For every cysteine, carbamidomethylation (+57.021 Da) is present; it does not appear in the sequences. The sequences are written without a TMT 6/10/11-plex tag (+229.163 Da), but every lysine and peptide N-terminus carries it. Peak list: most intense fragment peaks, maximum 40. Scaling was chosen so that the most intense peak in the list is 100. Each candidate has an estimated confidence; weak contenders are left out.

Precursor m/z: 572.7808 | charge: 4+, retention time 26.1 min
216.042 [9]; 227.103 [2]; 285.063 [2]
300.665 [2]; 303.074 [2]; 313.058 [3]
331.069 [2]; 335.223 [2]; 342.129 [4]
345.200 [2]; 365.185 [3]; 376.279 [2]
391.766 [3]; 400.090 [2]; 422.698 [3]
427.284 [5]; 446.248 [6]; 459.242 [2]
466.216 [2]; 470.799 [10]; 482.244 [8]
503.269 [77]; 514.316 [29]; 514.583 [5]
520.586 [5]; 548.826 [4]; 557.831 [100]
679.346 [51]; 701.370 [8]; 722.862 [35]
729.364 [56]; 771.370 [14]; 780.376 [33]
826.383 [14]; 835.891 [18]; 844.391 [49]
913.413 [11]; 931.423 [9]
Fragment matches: {"376.279": "y(1) +K", "335.223": "y(3) 2+ +HR", "391.766": "y(4) 2+ +I", "427.284": "y(5) 2+ +A", "470.799": "y(6) 2+ +S", "514.316": "y(7) 2+ +S", "557.831": "y(8) 2+ +S", "679.346": "y(9) 2+ +Y(+79.97)", "722.862": "y(10) 2+ +S", "482.244": "y(10) 3+", "780.376": "y(11) 2+ +D", "520.586": "y(11) 3+", "345.200": "b(1) +D", "446.248": "b(2) +T", "503.269": "b(3) +G", "729.364": "b(5) +PE", "844.391": "b(6) +D", "931.423": "b(7) +S", "548.826": "y(8)-H2O 2+", "771.370": "y(11)-H2O 2+", "835.891": "y(12)-H2O 2+", "826.383": "b(6)-H2O", "913.413": "b(7)-H2O", "701.370": "a(5)", "227.103": "internal-PE", "303.074": "internal-SY(+79.97)-CO", "313.058": "internal-SY(+79.97)-H2O", "331.069": "internal-SY(+79.97)", "342.129": "internal-PED", "216.042": "Y(ph) immonium"}
Leading candidate: DTGPEDSY(+79.97)SSSAIHRK
Estimated probability: 95%
Other possibilities: DTGPEDSYS(+79.97)SSAIHRK (5%)
The site of the modification is ambiguous.
Mods: phosphorylation on Y8
Elemental formula: C88[13C]8H153N24[15N]2O36P
Intensity explained: 97%
Backbone bonds with an ion: 13 of 15
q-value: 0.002
Protein: FERM domain-containing protein 6 (FRMD6, Q96NE9)
Organism: Homo sapiens

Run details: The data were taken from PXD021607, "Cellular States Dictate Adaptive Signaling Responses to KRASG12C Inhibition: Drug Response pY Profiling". Origin (species): Homo sapiens. Recorded for this sample: material: KRAS G12C lung cancer cell lines; genotype: KRAS G12C; extract: phosphotyrosine peptide enrichment (anti-pY-1000 and IMAC). For digestion, trypsin was used. Acquired on Q Exactive.